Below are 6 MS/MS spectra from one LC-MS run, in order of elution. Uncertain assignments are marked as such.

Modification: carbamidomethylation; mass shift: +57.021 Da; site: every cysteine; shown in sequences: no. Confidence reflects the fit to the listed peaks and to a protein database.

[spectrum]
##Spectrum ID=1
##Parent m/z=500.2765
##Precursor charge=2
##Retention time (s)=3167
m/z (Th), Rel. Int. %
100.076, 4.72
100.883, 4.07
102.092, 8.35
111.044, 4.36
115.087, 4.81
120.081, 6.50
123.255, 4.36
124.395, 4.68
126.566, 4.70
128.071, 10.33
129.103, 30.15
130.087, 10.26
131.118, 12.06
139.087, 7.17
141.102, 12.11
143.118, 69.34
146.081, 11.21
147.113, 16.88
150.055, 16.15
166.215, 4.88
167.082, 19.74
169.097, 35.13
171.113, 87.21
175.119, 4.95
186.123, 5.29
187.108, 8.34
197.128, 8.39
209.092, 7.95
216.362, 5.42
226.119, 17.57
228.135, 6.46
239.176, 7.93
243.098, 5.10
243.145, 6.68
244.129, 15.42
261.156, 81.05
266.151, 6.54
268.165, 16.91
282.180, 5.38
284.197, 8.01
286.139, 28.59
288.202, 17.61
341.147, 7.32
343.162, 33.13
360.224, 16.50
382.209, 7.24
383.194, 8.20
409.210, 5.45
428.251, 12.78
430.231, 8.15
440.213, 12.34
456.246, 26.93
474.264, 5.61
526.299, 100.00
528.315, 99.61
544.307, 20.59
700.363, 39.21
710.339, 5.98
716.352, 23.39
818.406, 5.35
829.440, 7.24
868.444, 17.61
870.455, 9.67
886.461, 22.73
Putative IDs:
* IGLGDP[+15.9949]AVNK (confidence 70%)
Fragment ions: 129.103 = y1-H2O; 130.087 = y1-NH3; 143.118 = a2; 147.113 = y1; 171.113 = b2; 228.135 = int(GLG); 243.145 = y2-H2O; 244.129 = y2-NH3; 261.156 = y2; 284.197 = b3; 286.139 = int(LGD); 343.162 = int(GLGD); 360.224 = y3; 428.251 = a5; 456.246 = b5; 544.307 = y5; 716.352 = y7; 829.440 = y8; 868.444 = y9-H2O; 886.461 = y9

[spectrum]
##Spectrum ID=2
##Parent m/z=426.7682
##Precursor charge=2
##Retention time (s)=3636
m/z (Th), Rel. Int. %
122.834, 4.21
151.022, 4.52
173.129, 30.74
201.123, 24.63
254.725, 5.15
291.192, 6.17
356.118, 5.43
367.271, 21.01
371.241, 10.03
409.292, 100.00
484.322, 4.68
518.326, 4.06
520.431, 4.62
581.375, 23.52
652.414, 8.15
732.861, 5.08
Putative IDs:
* SLAPLVPR (confidence 99%)
Fragment ions: 173.129 = a2; 201.123 = b2; 291.192 = y5++; 371.241 = y3; 484.322 = y4; 581.375 = b6; 652.414 = y6

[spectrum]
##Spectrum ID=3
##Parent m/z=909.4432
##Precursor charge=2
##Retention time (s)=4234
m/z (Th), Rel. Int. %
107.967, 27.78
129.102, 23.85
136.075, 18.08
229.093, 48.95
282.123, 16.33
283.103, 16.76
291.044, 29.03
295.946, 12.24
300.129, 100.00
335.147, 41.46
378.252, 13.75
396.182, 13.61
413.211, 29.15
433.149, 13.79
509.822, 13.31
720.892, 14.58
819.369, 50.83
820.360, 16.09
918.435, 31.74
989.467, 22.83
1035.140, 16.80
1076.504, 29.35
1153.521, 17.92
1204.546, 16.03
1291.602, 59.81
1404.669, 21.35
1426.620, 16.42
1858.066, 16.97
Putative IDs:
* NNALLSQSAVGALQDCR picked at isotope +1 (confidence 90%)
Fragment ions: 229.093 = b2; 282.123 = b3-H2O; 283.103 = b3-NH3; 300.129 = b3; 335.147 = y2; 396.182 = b4-NH3; 413.211 = b4; 433.149 = y3-NH3; 819.369 = y7; 918.435 = y8; 989.467 = y9; 1076.504 = y10; 1204.546 = y11; 1291.602 = y12; 1404.669 = y13

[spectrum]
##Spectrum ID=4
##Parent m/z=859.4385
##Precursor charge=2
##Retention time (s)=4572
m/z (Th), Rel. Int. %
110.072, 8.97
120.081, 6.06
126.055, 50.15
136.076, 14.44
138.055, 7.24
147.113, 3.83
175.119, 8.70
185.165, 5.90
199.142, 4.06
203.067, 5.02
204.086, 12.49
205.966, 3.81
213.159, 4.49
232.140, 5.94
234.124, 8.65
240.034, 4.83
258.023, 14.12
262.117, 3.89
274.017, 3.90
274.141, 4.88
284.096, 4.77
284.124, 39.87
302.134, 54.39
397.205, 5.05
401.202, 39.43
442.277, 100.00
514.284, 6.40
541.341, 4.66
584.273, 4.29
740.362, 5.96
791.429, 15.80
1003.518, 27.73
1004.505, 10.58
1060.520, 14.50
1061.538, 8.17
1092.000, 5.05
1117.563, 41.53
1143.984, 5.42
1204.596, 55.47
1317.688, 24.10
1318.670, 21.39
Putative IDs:
* DSVVLSGGP[+15.9949]DYAVPLGR (confidence 35%)
Fragment ions: 136.076 = imm Y; 175.119 = y1; 185.165 = int(VL-CO); 199.142 = int(VV); 203.067 = b2; 213.159 = int(VL); 232.140 = y2; 274.141 = a3; 284.124 = b3-H2O; 302.134 = b3; 401.202 = b4; 442.277 = y4; 514.284 = b5; 541.341 = y5; 1003.518 = y9; 1117.563 = y11; 1204.596 = y12; 1317.688 = y13

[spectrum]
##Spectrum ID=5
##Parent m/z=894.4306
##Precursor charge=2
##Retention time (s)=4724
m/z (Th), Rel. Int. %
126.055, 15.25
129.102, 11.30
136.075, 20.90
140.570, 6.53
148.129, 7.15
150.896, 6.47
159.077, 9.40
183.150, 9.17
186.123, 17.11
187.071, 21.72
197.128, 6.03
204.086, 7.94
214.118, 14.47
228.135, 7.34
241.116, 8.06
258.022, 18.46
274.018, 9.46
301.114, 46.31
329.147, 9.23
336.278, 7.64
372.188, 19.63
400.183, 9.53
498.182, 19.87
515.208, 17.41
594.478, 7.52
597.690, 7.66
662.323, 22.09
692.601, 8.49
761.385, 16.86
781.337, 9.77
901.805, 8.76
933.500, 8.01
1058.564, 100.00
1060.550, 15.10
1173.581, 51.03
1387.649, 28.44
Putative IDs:
* GENVDVDPSLVFENPR picked at isotope +1 (confidence 99%)
Fragment ions: 159.077 = a2; 186.123 = int(NV-CO); 187.071 = b2; 214.118 = int(NV); 301.114 = b3; 329.147 = int(NVD); 372.188 = a4; 400.183 = b4; 498.182 = b5-NH3; 515.208 = b5; 662.323 = y5; 761.385 = y6; 1058.564 = y9; 1173.581 = y10

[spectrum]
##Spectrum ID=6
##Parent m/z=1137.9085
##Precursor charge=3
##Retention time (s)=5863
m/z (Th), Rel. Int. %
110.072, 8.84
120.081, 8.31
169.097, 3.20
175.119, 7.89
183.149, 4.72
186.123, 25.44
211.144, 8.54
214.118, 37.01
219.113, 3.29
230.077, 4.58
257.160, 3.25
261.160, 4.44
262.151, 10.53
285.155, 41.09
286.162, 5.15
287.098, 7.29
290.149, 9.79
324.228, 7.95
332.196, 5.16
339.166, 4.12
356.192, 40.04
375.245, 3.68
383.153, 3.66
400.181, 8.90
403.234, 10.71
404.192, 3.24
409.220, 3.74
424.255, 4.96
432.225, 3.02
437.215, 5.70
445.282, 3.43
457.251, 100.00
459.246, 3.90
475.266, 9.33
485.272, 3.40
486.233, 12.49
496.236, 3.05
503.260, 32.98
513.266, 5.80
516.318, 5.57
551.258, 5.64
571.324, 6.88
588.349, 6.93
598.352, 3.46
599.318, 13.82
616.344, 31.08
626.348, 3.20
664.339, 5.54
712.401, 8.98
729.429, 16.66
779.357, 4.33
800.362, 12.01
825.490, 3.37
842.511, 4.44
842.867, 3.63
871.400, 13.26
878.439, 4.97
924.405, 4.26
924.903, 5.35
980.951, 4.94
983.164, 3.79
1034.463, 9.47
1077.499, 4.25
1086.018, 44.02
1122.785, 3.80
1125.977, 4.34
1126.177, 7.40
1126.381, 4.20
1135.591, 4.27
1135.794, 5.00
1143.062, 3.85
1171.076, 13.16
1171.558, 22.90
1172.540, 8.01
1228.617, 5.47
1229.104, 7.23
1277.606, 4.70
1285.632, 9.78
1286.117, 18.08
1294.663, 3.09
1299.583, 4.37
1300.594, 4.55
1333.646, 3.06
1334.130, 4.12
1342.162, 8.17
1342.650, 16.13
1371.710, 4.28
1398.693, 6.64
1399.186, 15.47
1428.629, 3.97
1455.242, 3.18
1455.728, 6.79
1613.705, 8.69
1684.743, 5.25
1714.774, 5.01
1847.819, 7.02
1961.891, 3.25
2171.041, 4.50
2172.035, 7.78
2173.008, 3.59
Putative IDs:
* GINAVTNFEMNRYDIEAVMNSSLLVGGAAAKR (confidence 40%)
Fragment ions: 120.081 = imm F; 175.119 = y1; 257.160 = a3; 285.155 = b3; 339.166 = b4-NH3; 356.192 = b4; 445.282 = y4; 516.318 = y5; 712.401 = y8-NH3; 729.429 = y8; 825.490 = y9-NH3; 842.511 = y9; 1077.499 = b10; 1333.646 = b24-NH3++; 1342.162 = b24++; 1371.710 = y25++

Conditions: Species listed for the study: Physcomitrium patens and Arabidopsis thaliana. The protein sample was treated with trypsin for digestion. MS/MS acquired on Q Exactive.